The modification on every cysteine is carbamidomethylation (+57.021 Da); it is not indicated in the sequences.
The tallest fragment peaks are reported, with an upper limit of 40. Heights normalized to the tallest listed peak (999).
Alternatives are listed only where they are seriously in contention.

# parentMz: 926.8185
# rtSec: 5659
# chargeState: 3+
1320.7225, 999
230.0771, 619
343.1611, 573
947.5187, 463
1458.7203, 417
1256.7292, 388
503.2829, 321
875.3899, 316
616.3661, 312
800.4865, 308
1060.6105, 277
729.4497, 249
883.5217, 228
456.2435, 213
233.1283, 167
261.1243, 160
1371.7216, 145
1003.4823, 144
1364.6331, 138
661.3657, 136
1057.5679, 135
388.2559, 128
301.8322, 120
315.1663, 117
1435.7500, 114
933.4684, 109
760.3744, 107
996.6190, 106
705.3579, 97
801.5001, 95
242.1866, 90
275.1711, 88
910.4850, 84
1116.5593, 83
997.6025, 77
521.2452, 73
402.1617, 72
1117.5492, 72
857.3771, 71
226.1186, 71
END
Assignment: DNILKPQTFGTQDPYLM(ox)ALLDLQK
ID confidence: very high, 99%
Competing matches: -
Monoisotopic mass: 2777.4310 Da
Precursor error: +1.0 ppm
Matched intensity: 78%
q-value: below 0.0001
Protein: Uncharacterized protein (SMACR_04566, A0A8S9A3H8)
Protein positions: 372-395
Precursor neutral mass: 2777.434 Da
Peaks accounted for: 226.1186: PQ internal | 230.0771: b2 | 233.1283: PY-28 internal | 242.1866: LK internal | 261.1243: PY internal | 275.1711: y2 | 315.1663: a3 | 343.1611: b3 | 388.2559: y3 | 402.1617: GTQD internal | 456.2435: b4 | 503.2829: y4 | 521.2452: PYLM(ox) internal | 616.3661: y5 | 729.4497: y6 | 800.4865: y7 | 883.5217: y8-64 | 947.5187: y8 | 1057.5679: b9 | 1060.6105: y9 | 1256.7292: y11-64 | 1320.7225: y11 | 1435.7500: y12 | 1458.7203: b13

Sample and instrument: The biological material was derived from Sordaria macrospora. Recorded for this sample: strain: R19027 (wild type); genotype: wild type; genome: PRJNA391581; material: mycelium; time: 7 days; medium: BMM liquid medium; method: trypsin digestion, pH 8. Digestion of the proteins employed trypsin.